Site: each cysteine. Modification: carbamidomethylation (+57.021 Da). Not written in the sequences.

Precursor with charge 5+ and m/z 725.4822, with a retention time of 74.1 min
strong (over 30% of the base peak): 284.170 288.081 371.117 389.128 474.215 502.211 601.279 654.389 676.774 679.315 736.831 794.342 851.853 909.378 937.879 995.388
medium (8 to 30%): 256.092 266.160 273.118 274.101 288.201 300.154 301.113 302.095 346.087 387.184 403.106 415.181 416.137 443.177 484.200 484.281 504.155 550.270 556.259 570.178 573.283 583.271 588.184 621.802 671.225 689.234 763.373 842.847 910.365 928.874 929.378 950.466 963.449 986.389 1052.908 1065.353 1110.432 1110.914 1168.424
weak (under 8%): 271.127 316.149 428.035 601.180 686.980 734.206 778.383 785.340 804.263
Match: SDADLVGGGEDGDTDDDDGDDDDDDRDSDGLSIHK
How sure: very high, 99%
Chemical formula: C138H207N41O74 | Theoretical neutral mass: 3622.3695 Da | Bond coverage: 16 of 34
Peaks accounted for: 284.170 [y2], 484.281 [y4], 654.389 [y6], 621.802 [y11^2], 679.315 [y12^2], 736.831 [y13^2], 794.342 [y14^2], 851.853 [y15^2], 909.378 [y16^2], 937.879 [y17^2], 995.388 [y18^2], 1052.908 [y19^2], 274.101 [b3], 389.128 [b4], 502.211 [b5], 601.279 [b6], 266.160 [y2-H2O], 785.340 [y14-H2O^2], 842.847 [y15-H2O^2], 928.874 [y17-H2O^2], 986.389 [y18-H2O^2], 256.092 [b3-H2O], 371.117 [b4-H2O], 484.200 [b5-H2O], 583.271 [b6-H2O], 474.215 [a5], 573.283 [a6], 288.081 [internal DGD], 300.154 [internal ADL], 301.113 [internal GGGE], 302.095 [internal DAD], 346.087 [internal DDD], 403.106 [internal DDDG], 415.181 [internal DADL], 929.378 [y17-H2O^2 M+1]

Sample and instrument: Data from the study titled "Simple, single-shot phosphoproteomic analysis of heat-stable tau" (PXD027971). Organisms in this study: Macaca mulatta and Rattus norvegicus. The enzyme used for digestion was trypsin. Instrument for these spectra: Q Exactive.